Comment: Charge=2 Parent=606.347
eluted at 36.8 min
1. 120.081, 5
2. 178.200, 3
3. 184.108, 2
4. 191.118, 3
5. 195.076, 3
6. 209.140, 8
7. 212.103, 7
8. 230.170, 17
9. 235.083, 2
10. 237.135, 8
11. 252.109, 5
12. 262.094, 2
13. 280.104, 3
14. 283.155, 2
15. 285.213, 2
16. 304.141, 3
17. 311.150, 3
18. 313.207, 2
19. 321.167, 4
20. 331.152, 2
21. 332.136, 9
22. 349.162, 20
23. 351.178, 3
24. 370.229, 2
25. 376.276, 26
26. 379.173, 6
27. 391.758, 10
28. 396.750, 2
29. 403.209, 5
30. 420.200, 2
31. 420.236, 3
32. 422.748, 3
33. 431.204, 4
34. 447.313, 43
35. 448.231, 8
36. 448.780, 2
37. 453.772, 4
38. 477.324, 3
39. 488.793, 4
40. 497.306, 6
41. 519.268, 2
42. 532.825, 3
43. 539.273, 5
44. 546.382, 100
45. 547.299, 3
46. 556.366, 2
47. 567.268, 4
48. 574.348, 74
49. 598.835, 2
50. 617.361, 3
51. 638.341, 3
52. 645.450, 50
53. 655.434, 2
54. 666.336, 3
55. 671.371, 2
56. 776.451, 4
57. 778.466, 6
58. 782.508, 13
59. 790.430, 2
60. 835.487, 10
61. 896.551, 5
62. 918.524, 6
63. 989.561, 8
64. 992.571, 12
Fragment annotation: y1 +K(tmt) at 376.28, y2 +T at 477.32, y5 +PGF at 778.47, y6 +G at 835.49, b2-CH4SO at 370.23, b5-CH4SO at 671.37, precursor-CH4SO++ at 574.35, immonium F at 120.08, whole tag at 230.17
Interpretation: (tmt)-M(ox)GPGFTK(tmt), fairly confident
Modifications: a TMT 6/10/11-plex tag on the N-terminus, oxidation on M1 and a TMT 6/10/11-plex tag on K7
Chemical formula: C49[13C]8H92N10[15N]2O14S
Bond coverage: 4 of 6
Precursor neutral mass: 1210.679 Da

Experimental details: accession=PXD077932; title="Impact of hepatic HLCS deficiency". The sample originates from Mus musculus. Digestion enzyme: trypsin. Fragmentation was carried out by HCD, with Orbitrap Fusion Lumos as the instrument.